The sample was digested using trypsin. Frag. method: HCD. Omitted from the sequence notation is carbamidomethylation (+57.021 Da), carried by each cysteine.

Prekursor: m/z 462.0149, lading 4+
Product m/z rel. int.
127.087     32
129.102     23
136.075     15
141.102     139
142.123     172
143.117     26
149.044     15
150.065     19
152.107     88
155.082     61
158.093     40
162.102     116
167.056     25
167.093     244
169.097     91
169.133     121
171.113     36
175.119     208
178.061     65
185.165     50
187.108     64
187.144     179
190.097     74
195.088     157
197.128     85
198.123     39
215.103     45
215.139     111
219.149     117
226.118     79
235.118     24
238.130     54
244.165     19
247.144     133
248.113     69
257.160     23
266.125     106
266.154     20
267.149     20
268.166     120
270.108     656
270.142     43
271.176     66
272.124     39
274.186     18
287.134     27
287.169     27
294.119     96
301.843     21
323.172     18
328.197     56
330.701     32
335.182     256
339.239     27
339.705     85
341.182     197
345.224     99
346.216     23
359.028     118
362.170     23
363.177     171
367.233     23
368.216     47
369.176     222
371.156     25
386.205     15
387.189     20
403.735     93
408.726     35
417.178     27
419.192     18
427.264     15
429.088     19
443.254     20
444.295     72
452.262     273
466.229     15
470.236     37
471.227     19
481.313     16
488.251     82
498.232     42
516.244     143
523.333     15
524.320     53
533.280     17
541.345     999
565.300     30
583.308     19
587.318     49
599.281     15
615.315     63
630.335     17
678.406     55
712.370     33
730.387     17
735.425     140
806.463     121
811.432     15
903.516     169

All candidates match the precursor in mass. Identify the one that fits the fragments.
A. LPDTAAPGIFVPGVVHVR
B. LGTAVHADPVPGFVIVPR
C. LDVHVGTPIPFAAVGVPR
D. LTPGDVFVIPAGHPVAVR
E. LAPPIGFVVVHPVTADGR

D, peptide LTPGDVFVIPAGHPVAVR.

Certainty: 0.99
Marked peaks: 158.093 [y1-NH3], 175.119 [y1], 187.144 [a2], 197.128 [b2-H2O], 215.139 [b2], 226.118 [int. PAG], 257.160 [y2-NH3], 266.125 [int. AGH], 268.166 [int. PVA], 270.108 [int. PGD], 271.176 [y5²⁺], 272.124 [int. GDV], 274.186 [y2], 301.843 [y9³⁺], 328.197 [y3-NH3], 339.705 [y6²⁺], 345.224 [y3], 362.170 [int. DVF], 363.177 [int. PAGH], 367.233 [int. PVAV], 368.216 [y7²⁺], 369.176 [int. PGDV], 371.156 [int. TPGD], 403.735 [y8²⁺], 419.192 [int. GDVF], 427.264 [y4-NH3], 444.295 [y4], 452.262 [y9²⁺], 466.229 [b5-H2O], 516.244 [int. PGDVF], 524.320 [y5-NH3], 541.345 [y5], 565.300 [b6-H2O], 583.308 [b6], 615.315 [int. PGDVFV], 678.406 [y6], 712.370 [b7-H2O], 735.425 [y7], 806.463 [y8], 811.432 [b8-H2O], 903.516 [y9]